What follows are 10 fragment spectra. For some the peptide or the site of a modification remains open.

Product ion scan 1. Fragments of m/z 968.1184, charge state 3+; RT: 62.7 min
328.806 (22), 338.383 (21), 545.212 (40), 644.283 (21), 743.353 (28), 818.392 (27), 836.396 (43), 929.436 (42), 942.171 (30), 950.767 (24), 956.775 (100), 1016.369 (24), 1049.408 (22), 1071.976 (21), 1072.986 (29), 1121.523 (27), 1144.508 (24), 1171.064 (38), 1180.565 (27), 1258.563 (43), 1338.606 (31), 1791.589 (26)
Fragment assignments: nothing assigned
Peptide: not identified
Observed mass: 2901.333 Da

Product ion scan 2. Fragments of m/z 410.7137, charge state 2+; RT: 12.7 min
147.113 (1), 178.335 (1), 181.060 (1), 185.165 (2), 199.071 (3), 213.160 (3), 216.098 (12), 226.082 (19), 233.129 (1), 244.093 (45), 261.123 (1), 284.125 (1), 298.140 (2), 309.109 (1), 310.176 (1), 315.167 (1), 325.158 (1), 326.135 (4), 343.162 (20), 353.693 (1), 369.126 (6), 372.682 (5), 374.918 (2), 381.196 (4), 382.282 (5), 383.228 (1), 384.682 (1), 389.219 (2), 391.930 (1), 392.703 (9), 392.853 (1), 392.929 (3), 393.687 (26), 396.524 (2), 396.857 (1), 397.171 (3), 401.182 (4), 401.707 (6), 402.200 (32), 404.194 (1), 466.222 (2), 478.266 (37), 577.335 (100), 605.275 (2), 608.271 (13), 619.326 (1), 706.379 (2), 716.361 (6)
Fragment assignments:
147.113	y1
216.098	a2
226.082	b2-18
233.129	internal PY-28
244.093	b2
261.123	internal PY
310.176	y2
315.167	a3
326.135	b3-17
343.162	b3
353.693	y6^2
389.219	y3-18
397.171	b4-17
401.707	parent-18^2
402.200	parent-17^2
478.266	y4
577.335	y5
706.379	y6
Peptide: NEVAPYK (75%)
Observed mass: 819.413 Da

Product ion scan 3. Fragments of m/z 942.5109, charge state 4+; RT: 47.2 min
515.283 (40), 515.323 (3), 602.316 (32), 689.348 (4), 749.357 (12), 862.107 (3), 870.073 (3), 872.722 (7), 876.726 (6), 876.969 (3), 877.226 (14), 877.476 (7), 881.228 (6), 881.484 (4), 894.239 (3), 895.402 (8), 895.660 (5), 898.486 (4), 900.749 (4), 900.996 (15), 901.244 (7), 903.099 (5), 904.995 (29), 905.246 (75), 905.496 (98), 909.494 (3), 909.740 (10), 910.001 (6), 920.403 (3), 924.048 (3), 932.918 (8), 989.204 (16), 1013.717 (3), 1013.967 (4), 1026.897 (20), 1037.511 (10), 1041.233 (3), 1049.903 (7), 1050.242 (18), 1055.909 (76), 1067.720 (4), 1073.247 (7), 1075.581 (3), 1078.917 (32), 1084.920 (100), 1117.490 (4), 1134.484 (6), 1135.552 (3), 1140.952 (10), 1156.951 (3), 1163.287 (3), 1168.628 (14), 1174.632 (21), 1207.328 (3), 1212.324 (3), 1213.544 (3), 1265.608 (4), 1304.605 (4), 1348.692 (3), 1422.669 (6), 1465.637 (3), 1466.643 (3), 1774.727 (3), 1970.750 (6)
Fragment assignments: nothing assigned
Peptide: unassigned
Observed mass: 3766.014 Da

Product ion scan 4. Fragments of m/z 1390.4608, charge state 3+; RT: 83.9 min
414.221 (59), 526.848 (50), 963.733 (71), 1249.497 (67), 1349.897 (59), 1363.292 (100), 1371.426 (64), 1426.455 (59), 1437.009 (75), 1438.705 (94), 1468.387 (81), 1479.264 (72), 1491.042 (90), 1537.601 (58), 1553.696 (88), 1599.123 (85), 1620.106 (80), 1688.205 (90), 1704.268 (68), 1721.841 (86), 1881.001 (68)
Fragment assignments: nothing assigned
Peptide: no peptide assigned
Observed mass: 4168.361 Da

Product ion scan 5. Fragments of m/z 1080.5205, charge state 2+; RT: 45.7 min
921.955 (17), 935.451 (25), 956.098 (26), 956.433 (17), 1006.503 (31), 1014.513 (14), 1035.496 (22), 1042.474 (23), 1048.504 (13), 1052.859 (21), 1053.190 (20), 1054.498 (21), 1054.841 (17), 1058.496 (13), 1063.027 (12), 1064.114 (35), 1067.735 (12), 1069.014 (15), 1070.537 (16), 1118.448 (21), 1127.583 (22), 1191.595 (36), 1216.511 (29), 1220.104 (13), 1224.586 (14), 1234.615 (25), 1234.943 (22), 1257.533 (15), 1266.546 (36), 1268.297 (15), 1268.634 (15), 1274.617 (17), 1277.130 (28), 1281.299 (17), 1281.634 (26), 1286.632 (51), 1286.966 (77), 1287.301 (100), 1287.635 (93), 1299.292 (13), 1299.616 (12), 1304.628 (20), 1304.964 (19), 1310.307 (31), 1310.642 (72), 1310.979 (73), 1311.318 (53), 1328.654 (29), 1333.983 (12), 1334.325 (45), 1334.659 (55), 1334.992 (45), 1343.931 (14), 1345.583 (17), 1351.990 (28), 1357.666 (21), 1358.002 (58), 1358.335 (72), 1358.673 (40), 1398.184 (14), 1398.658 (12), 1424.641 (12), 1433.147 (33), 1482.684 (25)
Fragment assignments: nothing assigned
Peptide: unknown
Observed mass: 2159.026 Da

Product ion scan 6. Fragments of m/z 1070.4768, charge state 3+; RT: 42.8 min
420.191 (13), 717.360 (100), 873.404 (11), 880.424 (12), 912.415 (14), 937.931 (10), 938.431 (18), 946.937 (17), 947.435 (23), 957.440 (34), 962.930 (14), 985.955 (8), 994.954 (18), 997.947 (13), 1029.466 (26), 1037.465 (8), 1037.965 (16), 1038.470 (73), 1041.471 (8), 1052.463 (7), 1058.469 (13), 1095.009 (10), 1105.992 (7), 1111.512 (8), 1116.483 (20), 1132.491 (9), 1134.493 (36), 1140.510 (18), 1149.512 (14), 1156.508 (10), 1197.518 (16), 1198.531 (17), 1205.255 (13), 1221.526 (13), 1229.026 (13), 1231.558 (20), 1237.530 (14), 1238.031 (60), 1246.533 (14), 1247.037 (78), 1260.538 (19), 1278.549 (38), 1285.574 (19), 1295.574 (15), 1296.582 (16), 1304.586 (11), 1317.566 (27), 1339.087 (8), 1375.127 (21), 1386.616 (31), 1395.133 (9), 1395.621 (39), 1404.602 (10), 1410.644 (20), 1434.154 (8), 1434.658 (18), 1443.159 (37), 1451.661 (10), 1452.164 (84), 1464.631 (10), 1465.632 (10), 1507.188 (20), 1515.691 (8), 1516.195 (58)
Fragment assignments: nothing assigned
Peptide: no peptide assigned
Observed mass: 3208.409 Da

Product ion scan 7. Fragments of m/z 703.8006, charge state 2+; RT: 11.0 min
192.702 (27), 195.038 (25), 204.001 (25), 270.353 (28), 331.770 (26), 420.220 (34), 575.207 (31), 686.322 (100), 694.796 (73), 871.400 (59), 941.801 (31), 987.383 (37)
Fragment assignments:
420.220	y4
575.207	b6-18
686.322	y6
694.796	parent-18^2
871.400	y8
987.383	b9
Peptide: (-17.03)-QSSSYGQHESASR (80%)
Observed mass: 1405.587 Da

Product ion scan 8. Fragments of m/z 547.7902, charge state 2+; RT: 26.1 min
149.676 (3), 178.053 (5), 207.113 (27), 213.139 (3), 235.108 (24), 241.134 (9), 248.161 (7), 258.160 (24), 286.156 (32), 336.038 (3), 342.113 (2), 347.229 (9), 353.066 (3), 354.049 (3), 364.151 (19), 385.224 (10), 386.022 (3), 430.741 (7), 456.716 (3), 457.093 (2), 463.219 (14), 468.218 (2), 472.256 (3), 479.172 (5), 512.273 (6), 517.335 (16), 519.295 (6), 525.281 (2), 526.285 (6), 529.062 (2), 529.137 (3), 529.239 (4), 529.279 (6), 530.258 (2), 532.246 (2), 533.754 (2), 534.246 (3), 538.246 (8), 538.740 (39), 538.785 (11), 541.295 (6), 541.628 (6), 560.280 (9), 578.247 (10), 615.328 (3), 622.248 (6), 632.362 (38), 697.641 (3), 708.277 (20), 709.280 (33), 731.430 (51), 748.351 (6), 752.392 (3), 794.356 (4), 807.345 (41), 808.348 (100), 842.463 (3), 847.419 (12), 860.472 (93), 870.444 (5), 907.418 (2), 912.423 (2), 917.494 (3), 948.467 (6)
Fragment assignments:
207.113	a2
235.108	b2
248.161	y2
347.229	y3
364.151	b3
430.741	y8^2
463.219	b4
512.273	y9^2
517.335	y5
538.785	parent-18^2
578.247	b5
632.362	y6
731.430	y7
748.351	b7
842.463	y8-18
847.419	b8
860.472	y8
948.467	b9
Peptide: AYEVDGLVTK (95%) / SFEVDGLVTK (5%)
More than one peptide fits the precursor and some of the fragments.
Modifications: none | Theoretical neutral mass: 1093.5655 Da | Observed mass: 1093.566 Da

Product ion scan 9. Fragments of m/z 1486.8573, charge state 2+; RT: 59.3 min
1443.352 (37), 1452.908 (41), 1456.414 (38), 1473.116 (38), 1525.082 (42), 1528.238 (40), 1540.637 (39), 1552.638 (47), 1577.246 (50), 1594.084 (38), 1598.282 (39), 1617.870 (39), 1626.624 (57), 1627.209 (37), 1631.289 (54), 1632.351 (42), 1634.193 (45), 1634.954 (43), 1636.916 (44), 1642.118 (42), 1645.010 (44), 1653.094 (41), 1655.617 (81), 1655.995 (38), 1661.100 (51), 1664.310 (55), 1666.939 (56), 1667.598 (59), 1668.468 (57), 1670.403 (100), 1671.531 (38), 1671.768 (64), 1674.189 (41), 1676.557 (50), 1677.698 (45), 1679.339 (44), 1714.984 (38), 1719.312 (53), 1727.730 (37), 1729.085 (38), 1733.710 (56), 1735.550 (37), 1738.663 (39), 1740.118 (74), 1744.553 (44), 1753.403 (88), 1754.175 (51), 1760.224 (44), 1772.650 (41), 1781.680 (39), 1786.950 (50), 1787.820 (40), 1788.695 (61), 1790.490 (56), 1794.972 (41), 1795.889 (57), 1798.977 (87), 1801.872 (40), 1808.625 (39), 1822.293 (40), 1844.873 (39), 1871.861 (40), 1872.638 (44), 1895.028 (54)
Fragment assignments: nothing assigned
Peptide: none found
Observed mass: 2971.700 Da

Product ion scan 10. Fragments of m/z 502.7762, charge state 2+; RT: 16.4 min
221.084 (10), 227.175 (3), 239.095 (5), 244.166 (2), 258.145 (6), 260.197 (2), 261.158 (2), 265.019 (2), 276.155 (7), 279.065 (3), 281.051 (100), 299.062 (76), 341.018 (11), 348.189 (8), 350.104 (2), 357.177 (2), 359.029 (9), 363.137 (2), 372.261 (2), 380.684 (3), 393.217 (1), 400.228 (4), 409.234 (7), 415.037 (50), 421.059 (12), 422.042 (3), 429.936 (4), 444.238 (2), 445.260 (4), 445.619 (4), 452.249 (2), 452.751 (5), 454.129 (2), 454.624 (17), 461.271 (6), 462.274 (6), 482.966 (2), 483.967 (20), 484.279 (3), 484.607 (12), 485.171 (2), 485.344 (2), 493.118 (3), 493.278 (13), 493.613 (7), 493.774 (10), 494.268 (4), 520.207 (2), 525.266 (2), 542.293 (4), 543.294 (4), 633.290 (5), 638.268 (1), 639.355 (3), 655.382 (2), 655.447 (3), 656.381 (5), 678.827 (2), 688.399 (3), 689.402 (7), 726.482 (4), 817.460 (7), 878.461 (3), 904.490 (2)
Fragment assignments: nothing assigned
Peptide: none found
Observed mass: 1003.538 Da

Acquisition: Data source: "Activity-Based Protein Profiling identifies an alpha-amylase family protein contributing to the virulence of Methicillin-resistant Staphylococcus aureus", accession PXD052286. The specimen is from Staphylococcus aureus. The sample was digested using trypsin. Recorded with CID fragmentation (instrument: LTQ Orbitrap).